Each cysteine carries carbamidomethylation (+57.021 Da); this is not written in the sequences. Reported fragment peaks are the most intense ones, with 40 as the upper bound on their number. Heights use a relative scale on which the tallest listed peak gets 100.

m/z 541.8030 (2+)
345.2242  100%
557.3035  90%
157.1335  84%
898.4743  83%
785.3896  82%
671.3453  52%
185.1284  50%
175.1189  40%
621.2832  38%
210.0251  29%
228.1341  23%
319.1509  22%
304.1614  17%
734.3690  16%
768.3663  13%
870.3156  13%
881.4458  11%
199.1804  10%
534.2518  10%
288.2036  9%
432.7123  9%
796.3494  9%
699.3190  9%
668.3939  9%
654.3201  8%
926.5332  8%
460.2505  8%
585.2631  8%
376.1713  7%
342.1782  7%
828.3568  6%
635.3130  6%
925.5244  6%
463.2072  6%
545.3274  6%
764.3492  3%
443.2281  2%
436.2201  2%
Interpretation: AILNNPDGLR (almost certain)
PTMs: none | Formula: C46H79N15O15 | Theoretical neutral mass: 1081.5880 Da | Error: +3.2 ppm | Matched intensity: 73% | Backbone bonds with an ion: 8 of 9 | From protein: Complement C5 isoform X1 (c5, A0A1S3PRG9) | Location: 1004-1013 | Organism: Salmo salar | Cleavage: one end was not made by the enzyme
Ions assigned:
- 157.1335: a(2)+
- 175.1189: y(1)+
- 185.1284: b(2)+
- 228.1341: int. LN
- 288.2036: y(2)+
- 342.1782: int. LNN
- 345.2242: y(3)+
- 443.2281: y(4)-NH3+
- 460.2505: y(4)+
- 557.3035: y(5)+
- 654.3201: y(6)-NH3+
- 671.3453: y(6)+
- 768.3663: y(7)-NH3+
- 785.3896: y(7)+
- 881.4458: y(8)-NH3+
- 898.4743: y(8)+

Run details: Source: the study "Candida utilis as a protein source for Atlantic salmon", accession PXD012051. The sample is from Salmo salar. The protease here was trypsin. The instrument in this experiment was Q Exactive.